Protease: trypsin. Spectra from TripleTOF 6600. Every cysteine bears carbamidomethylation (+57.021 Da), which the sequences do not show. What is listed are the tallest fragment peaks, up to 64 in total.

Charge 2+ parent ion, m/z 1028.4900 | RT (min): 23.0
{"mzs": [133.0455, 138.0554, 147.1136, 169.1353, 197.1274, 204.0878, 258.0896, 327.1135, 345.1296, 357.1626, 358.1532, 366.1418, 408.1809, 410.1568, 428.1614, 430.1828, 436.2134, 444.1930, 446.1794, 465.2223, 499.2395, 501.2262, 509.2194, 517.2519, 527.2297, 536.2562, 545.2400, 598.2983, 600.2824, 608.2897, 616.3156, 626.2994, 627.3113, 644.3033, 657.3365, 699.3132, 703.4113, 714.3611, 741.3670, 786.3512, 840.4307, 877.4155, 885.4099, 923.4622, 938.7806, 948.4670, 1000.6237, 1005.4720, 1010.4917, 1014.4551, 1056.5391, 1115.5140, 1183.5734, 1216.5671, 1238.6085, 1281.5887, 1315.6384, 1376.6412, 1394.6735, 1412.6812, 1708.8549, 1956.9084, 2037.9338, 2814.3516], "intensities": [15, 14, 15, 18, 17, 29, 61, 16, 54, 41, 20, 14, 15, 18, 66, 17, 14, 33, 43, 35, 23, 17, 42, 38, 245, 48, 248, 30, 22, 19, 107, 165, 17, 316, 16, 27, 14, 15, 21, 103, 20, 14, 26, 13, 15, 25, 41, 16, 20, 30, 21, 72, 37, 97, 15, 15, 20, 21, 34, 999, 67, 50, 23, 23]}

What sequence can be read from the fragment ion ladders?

The precursor is at m/z 1028.4900, its charge is 2+, and its neutral mass is 2054.965 Da.

y series (read from the C-terminus; start 19.018, water plus a proton):
y1 147.1136: +128.0958 = K
y? 536.2562: +389.1426 = an unread stretch
y? 699.3132: +163.0570 = Y
y? 786.3512: +87.0380 = S
y? 885.4099: +99.0587 = V
y? 1014.4551: +129.0452 = E
y? 1115.5140: +101.0589 = T
y? 1216.5671: +101.0531 = T
y? 1315.6384: +99.0713 = V
y? 1412.6812: +97.0428 = P
y? 1956.9084: +544.2272 = an unread stretch
From the end of the y ladder to the whole peptide (MH+): 99.06 = V

b series, N-terminal residue first, counted from a proton (1.007):
b2 197.1274: +196.1201 = possibly P + V
b3 357.1626: +160.0352 = C(+57.02)
b4 444.1930: +87.0304 = S
b5 545.2400: +101.0470 = T
b6 644.3033: +99.0633 = V
b7 741.3670: +97.0637 = P
b8 840.4307: +99.0637 = V

b 197.1274 plus y 1956.9084 differs from the neutral mass plus two protons by 97.06 = P

Partial sequence: VPCSTVPVTTEVSY[389.1426 Da]K.

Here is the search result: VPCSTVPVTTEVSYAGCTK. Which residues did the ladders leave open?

- AGC[Carbamidomethyl]T: calculated 389.137, observed 389.1426
Calculated mass 2054.965 Da; observed 2054.965 Da.

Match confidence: almost certain, 99%
Interpreted peaks:
  147.1136 y(1)
  169.1353 a(2)
  197.1274 b(2)
  258.0896 internal PC
  357.1626 b(3)
  444.1930 b(4)
  527.2297 b(5)-H2O
  536.2562 y(5)
  545.2400 b(5)
  616.3156 a(6)
  626.2994 b(6)-H2O
  644.3033 b(6)
  699.3132 y(6)
  741.3670 b(7)
  786.3512 y(7)
  840.4307 b(8)
  885.4099 y(8)
  923.4622 b(9)-H2O
  1014.4551 y(9)
  1115.5140 y(10)
  1216.5671 y(11)
  1315.6384 y(12)
  1394.6735 y(13)-H2O
  1412.6812 y(13)
  1956.9084 y(18)